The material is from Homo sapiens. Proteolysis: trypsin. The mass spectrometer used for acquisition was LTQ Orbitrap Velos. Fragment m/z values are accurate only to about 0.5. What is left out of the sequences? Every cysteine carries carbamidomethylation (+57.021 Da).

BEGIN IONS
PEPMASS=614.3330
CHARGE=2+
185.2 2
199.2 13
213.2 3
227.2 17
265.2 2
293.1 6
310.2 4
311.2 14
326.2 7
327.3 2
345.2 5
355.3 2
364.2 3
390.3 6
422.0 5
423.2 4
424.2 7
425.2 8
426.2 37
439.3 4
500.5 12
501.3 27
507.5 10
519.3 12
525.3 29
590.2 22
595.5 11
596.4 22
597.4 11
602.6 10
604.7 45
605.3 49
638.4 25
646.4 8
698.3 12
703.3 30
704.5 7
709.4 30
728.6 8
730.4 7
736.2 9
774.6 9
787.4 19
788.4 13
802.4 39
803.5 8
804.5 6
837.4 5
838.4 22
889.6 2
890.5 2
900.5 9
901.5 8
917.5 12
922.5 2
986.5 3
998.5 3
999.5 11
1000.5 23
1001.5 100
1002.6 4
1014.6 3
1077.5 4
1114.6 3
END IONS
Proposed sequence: LLYEALVDCK(+4)
Probability correct: 99%
Alternatives: none
Calculated mass: 1226.6519 Da
Mass error: -0.3 ppm
Matched intensity: 61%
Backbone bonds with an ion: 9 of 9
Organism: Homo sapiens
Precursor neutral mass: 1226.651 Da
Order not fixed by the main ion series: none
Matched peaks: 199.2 = a2, 227.2 = b2, 293.1 = y2-H2O, 311.2 = y2, 355.3 = y6++, 390.3 = b3, 426.2 = y3, 501.3 = b4-H2O, 519.3 = b4, 525.3 = y4, 590.2 = b5, 605.3 = parent-H2O++, 638.4 = y5, 703.3 = b6, 704.5 = b6 isotope, 709.4 = y6, 802.4 = b7, 803.5 = b7 isotope, 838.4 = y7, 889.6 = a8, 917.5 = b8, 1001.5 = y8, 1002.6 = y8 isotope, 1077.5 = b9, 1114.6 = y9